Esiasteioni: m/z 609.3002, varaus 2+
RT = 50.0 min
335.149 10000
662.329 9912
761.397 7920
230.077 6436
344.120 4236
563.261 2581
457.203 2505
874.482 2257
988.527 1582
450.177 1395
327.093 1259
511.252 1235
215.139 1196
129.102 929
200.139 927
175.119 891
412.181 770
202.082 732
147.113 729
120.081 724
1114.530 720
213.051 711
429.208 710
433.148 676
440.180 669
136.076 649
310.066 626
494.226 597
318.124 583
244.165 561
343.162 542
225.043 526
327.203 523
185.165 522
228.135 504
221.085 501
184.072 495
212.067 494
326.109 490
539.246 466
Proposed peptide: NDNLVVIDC[Carbamidomethyl]R
ID confidence: 99%
Mods: carbamidomethylation on C9
Molecular formula: C49H84N16O18S
Calculated mass: 1216.5870 Da
Matched intensity: 85%
Backbone bonds with an ion: 8 of 9
Protein match: 3-mercaptopyruvate sulfurtransferase (sseA, Q18C56)
Position in protein: 17-26
Measured neutral mass: 1216.586 Da
Interpreted peaks: [(175.12, "y1 +R"), (335.15, "y2 +C[Carbamidomethyl]"), (450.18, "y3 +D"), (563.26, "y4 +I"), (662.33, "y5 +V"), (761.40, "y6 +V"), (874.48, "y7 +L"), (988.53, "y8 +N"), (230.08, "b2 +ND"), (344.12, "b3 +N"), (457.20, "b4 +L"), (318.12, "y2-17"), (433.15, "y3-17"), (212.07, "b2-18"), (213.05, "b2-17"), (326.11, "b3-18"), (327.09, "b3-17"), (440.18, "b4-17"), (539.25, "b5-17"), (202.08, "a2"), (429.21, "a4"), (200.14, "internal-NL-28"), (228.14, "internal-NL"), (327.20, "internal-NLV"), (343.16, "internal-DNL")]

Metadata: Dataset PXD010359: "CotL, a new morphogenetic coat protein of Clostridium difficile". The material is from Clostridioides difficile 630. Experimental condition: strain: 630; material: spores; extract: total spore proteins, urea 8 M. Digestion protease: trypsin. Acquisition details: instrument Q Exactive HF, fragmentation HCD.